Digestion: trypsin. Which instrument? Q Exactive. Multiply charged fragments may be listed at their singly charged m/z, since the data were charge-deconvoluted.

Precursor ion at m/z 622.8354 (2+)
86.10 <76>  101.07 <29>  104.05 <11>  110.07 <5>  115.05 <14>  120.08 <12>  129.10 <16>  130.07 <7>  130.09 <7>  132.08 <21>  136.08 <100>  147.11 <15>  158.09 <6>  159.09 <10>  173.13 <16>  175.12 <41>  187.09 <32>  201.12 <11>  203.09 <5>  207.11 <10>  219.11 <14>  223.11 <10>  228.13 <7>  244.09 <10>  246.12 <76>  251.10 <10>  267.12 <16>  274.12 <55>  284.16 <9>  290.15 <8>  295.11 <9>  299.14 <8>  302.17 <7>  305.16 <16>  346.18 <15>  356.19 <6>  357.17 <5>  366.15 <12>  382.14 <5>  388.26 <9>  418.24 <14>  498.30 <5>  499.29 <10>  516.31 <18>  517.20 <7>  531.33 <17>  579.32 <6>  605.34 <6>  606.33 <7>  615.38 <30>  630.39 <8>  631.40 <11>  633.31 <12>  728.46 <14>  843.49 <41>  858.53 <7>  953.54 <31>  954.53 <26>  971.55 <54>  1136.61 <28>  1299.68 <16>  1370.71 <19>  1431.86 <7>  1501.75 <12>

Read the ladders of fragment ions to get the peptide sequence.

Converting the precursor at m/z 622.8354 (2+) to neutral mass gives 1243.656 Da.

The y ladder begins at 19.018 (water plus a proton) and is read from the C-terminus:
y1 147.11: +128.09 = K
y3 388.26: +241.15 = possibly L/I + Q
y4 516.31: +128.05 = Q
y5 615.38: +99.07 = V
y6 728.46: +113.08 = L/I
y7 843.49: +115.03 = D
y8 971.55: +128.06 = Q
Remainder from the last y ion to MH+: 273.11 = possibly C(+57.02) + L/I, or S + W

The b ions, taken from the N-terminus, build up from a proton (1.007):
b2 274.12: +273.11 = possibly C(+57.02) + L/I, or S + W
b4 517.20: +243.08 = possibly D + Q, or E + N

Reading, N- to C-terminus: (273.11 Da)QDLVQ(241.15 Da)K (unresolved stretches are given as masses). Any L could be I.

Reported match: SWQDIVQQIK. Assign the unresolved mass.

- SW: calculated 273.111, observed 273.11
- QI: calculated 241.143, observed 241.15
The whole peptide comes to 1243.656 Da, against 1243.656 measured.

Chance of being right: 0.99
Peak annotations: 246.12 is a2, 86.10 is Imm-L/I, 274.12 is b2, 971.55 is y8, 843.49 is y7, 953.54 is y8-18, 615.38 is y5, 101.07 is Imm-Q, 954.53 is y8-17, 516.31 is y4, 129.10 is y1-18, 147.11 is y1, 728.46 is y6, 244.09 is int(QD), 499.29 is y4-17, 159.09 is Imm-W, 388.26 is y3, 517.20 is b4, 130.09 is y1-17, 228.13 is int(VQ), 579.32 is y9^2, 356.19 is int(VQQ), 498.30 is y4-18, 357.17 is int(QDI)